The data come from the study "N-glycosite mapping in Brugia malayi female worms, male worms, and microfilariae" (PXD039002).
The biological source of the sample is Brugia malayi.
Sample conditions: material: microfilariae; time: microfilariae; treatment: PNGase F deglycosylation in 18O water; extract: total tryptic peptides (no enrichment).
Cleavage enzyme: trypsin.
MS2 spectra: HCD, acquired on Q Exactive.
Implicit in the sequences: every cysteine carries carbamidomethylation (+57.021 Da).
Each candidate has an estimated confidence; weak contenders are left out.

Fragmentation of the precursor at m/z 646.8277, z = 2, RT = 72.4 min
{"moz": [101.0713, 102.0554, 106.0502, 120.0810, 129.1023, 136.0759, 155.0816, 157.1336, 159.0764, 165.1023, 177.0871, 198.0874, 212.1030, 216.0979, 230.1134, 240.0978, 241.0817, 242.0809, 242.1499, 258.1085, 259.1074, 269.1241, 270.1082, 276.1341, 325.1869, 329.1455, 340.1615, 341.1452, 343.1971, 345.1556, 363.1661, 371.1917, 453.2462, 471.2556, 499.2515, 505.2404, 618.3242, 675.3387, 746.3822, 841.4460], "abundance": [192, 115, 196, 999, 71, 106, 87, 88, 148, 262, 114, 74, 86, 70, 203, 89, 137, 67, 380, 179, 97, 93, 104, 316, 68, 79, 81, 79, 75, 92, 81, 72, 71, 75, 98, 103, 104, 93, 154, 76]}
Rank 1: FQSAAIGALQEAS (confidence 0.99)
Mods: none
Formula: C56H89N15O20
Mass error: +0.0 ppm
Matched intensity: 71%
Bonds covered: 7 of 12
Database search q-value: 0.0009
From protein: Bm4536 (Bm4536, A0A0H5S6P0)
Neutral mass: 1291.641 Da
Specificity: one end was not made by the enzyme
Peaks accounted for: y1 (106.0502), y2 (177.0871), b2 (276.1341), b3 (363.1661), b5 (505.2404), b6 (618.3242), b8 (746.3822), y2-H2O (159.0764), b2-NH3 (259.1074), b3-H2O (345.1556), QS-H2O internal (198.0874), SAA-H2O internal (212.1030), QS internal (216.0979), SAA internal (230.1134), QE-H2O internal (240.0978), LQ internal (242.1499), QE internal (258.1085), QEA internal (329.1455), SAAI internal (343.1971), LQE internal (371.1917), imm. Q (101.0713), imm. E (102.0554), imm. F (120.0810)